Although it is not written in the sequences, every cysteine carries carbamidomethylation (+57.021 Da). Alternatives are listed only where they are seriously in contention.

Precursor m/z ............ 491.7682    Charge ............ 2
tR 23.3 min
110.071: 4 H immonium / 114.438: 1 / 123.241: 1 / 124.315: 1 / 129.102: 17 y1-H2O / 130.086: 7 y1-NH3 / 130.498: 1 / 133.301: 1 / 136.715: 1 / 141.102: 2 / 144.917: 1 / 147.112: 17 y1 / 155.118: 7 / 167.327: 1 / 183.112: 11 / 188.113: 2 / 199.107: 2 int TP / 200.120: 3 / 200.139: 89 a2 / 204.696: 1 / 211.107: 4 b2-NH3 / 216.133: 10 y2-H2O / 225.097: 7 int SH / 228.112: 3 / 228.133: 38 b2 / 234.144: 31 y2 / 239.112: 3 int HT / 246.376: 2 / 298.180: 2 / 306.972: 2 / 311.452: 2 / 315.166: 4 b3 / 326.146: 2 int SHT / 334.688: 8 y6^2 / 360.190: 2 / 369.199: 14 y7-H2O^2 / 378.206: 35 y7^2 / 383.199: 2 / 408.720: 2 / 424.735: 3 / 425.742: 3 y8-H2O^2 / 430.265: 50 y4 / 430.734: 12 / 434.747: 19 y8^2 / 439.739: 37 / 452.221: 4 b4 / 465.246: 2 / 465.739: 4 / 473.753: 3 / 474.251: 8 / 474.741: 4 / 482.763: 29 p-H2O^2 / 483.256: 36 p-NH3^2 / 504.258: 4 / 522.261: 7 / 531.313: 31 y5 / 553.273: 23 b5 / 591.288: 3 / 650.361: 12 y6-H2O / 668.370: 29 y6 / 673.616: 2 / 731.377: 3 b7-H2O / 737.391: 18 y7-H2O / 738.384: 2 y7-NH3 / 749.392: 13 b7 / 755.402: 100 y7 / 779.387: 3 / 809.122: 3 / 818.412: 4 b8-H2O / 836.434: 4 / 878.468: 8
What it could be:
#1 NLSHTPVSK [confident, 99%]
Chemical formula: C42H71N13O14 | Precursor error: -2.5 ppm | Bond coverage: 7 of 8 | Protein: Carbohydrate sulfotransferase 10 (CHST10, O43529) | Protein's organism: Homo sapiens | Observed mass: 981.522 Da | Residues the ladder does not order: P6-V7

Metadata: The sample comes from Homo sapiens. The protease here was trypsin. The method of fragmentation was HCD.